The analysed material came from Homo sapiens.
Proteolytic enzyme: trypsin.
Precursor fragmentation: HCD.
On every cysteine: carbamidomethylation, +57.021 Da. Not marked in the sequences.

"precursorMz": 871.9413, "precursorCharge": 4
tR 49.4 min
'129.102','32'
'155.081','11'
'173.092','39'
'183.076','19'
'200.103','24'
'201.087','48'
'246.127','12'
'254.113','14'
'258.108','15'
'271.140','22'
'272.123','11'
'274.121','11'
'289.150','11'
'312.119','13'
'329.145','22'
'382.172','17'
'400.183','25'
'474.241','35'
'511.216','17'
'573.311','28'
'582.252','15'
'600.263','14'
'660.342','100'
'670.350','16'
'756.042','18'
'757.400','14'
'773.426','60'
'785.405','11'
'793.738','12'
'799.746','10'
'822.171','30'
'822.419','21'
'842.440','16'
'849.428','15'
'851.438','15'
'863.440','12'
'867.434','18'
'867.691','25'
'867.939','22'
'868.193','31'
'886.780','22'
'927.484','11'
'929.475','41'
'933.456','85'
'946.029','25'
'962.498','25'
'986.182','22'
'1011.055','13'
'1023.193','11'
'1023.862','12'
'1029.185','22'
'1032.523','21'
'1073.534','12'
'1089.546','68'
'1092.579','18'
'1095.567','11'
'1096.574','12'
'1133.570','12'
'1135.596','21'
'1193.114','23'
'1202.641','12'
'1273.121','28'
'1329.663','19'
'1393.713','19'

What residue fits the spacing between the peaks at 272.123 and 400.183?
They sit 128.060 apart, and that matches glutamine (Q) (residue mass 128.059).

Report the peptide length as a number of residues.
31 residues long.

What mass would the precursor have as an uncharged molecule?
3483.736 Da, where the mass equals 4 times (m/z − 1.00728).

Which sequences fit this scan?
  EAAQEAVKLCDSYEIRPGKHLGVCISVANNR | very strong

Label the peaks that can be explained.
[(474.241, "y4+"), (573.311, "y5+"), (660.342, "y6+"), (773.426, "y7+"), (933.456, "y8+"), (1032.523, "y9+"), (1089.546, "y10+"), (1202.641, "y11+"), (670.350, "y12++"), (946.029, "y17++"), (1135.596, "y20++"), (757.400, "y20+++"), (1193.114, "y21++"), (1273.121, "y22++"), (1329.663, "y23++"), (886.780, "y23+++"), (1393.713, "y24++"), (929.475, "y24+++"), (962.498, "y25+++"), (986.182, "y26+++"), (1029.185, "y27+++"), (1095.567, "y29+++"), (201.087, "b2+"), (272.123, "b3+"), (400.183, "b4+"), (600.263, "b6+"), (1073.534, "b19++"), (851.438, "b23+++"), (183.076, "b2-H2O+"), (254.113, "b3-H2O+"), (382.172, "b4-H2O+"), (511.216, "b5-H2O+"), (582.252, "b6-H2O+"), (173.092, "a2+"), (867.434, "parent-H2O++++"), (867.691, "parent-NH3++++"), (155.081, "int. PG"), (200.103, "int. AQ"), (246.127, "int. LC-CO"), (258.108, "int. QE"), (271.140, "int. AAQ"), (274.121, "int. LC"), (329.145, "int. AQE"), (867.939, "parent-NH3++++ iso1"), (868.193, "parent-NH3++++ iso2")]

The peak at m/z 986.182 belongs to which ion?
m/z 986.182, ion y26+++, the last 26 residues (AVKLCDSYEIRPGKHLGVCISVANNR), charge 3+.

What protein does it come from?
Heterogeneous nuclear ribonucleoprotein R (HNRNPR, O43390), residues 217 to 247.